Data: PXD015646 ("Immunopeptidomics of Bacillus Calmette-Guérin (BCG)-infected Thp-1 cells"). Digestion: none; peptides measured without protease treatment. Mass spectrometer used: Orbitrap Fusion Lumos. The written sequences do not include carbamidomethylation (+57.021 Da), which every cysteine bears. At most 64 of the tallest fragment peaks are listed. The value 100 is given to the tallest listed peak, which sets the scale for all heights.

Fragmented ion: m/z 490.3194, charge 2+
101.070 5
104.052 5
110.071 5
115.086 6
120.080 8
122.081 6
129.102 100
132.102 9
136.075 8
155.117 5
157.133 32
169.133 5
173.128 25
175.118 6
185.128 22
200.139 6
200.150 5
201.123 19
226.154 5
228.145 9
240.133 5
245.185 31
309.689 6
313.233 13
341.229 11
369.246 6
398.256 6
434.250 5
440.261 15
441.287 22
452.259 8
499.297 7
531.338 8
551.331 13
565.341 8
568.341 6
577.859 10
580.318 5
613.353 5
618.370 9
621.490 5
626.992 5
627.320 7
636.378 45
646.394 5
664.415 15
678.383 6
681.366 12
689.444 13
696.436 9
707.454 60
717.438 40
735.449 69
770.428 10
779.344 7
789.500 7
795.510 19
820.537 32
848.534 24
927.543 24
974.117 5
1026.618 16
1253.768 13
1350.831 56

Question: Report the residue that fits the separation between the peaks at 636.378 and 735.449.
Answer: The interval measures 99.071 and matches valine (V), residue mass 99.068.

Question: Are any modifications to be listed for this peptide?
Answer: No, there is none to report.

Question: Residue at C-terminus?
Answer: Leucine or isoleucine (L/I).

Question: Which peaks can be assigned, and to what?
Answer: 132.102 y1 +L, 245.185 y2 +L, 568.341 y5 +HSV, 696.436 y6 +K, 795.510 y7 +V, 398.256 y7++, 185.128 b2 +AL, 636.378 b6, 735.449 b7 +V, 848.534 b8 +L, 531.338 b5-H2O, 618.370 b6-H2O, 309.689 b6-H2O++, 717.438 b7-H2O, 157.133 a2, 707.454 a7, 820.537 a8, 452.259 internal-VKHS, 110.071 immonium H

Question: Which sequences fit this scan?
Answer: ALVKHSVLL - 0.99